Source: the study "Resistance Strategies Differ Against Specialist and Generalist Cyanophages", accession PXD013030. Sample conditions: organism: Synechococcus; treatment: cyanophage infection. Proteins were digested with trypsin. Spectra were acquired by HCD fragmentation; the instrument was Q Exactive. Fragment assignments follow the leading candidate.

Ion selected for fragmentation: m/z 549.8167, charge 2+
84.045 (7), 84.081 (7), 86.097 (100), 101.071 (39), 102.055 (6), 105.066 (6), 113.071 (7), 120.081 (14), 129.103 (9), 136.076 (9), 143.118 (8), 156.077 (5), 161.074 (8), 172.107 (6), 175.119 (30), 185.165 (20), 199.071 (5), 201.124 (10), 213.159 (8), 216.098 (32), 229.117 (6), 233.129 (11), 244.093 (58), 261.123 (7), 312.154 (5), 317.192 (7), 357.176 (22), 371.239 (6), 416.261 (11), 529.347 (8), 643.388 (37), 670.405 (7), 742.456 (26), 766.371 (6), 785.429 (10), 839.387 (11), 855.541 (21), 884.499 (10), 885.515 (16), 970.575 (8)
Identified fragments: 175.119 (y1 +R); 317.192 (y3 +AA); 416.261 (y4 +V); 529.347 (y5 +L); 643.388 (y6 +N); 742.456 (y7 +V); 855.541 (y8 +L); 970.575 (y9 +D); 244.093 (b2 +(+57.02)-AD); 357.176 (b3 +L); 101.071 (a1); 216.098 (a2); 185.165 (LV-CO internal); 201.124 (DL-CO internal); 213.159 (LV internal); 229.117 (DL internal); 86.097 (imm L/I)
Possible identities:
#1 (+57.02)-ADLVNLVAAR [moderate, 80%]
#2 something unlisted [very weak, 20%]